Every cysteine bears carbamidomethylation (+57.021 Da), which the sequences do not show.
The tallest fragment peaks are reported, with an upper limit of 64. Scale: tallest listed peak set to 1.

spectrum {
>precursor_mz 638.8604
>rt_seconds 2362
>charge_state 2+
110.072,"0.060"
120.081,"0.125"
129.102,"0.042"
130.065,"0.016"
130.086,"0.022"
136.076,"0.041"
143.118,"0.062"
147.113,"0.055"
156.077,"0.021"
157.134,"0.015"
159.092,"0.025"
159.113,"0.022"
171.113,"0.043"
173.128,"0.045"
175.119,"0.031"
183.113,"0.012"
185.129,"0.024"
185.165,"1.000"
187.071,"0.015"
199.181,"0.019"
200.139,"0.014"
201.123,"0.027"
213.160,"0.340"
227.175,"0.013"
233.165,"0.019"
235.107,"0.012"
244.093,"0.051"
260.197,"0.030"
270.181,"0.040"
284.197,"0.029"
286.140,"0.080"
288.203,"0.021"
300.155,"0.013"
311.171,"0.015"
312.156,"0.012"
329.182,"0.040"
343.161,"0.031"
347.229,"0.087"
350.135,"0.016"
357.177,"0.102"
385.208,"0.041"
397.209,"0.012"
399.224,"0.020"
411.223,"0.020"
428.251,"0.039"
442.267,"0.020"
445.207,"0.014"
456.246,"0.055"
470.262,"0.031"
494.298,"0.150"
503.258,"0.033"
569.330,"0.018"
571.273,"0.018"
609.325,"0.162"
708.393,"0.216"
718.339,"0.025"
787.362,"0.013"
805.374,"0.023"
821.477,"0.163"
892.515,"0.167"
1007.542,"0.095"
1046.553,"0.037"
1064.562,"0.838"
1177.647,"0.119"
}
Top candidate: VLGDALVDFSLK
Certainty: confident, 99%
Mods: none
Formula: C59H97N13O18
Precursor error: -0.9 ppm
Explained intensity: 88%
Bond coverage: 11 of 11
Source protein: Plasma protease C1 inhibitor (SERPING1, P05155)
Position in protein: 141-152
Observed mass: 1275.706 Da
Order not shown by the fragments: none
Annotation: F immonium 120.081 | y1-18 129.102 | y1-17 130.086 | int. LG-28 143.118 | y1 147.113 | int. AL-28 157.134 | int. LG 171.113 | int. SL-28 173.128 | int. SL-18 183.113 | int. AL 185.129 | a2 185.165 | int. DA 187.071 | int. SL 201.123 | b2 213.160 | int. FS 235.107 | int. GDA 244.093 | y2 260.197 | b3 270.181 | int. ALV 284.197 | int. LGD 286.140 | int. DAL 300.155 | y3 347.229 | int. DFS 350.135 | int. LGDA 357.177 | b4 385.208 | int. DALV 399.224 | a5 428.251 | b5 456.246 | y4 494.298 | b6 569.330 | y5 609.325 | y6 708.393 | y7 821.477 | y8 892.515 | y9 1007.542 | y10-18 1046.553 | y10 1064.562 | y11 1177.647

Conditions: The analysed material came from Homo sapiens. Recorded for this sample: material: blood plasma. Note that fragmentation was by HCD.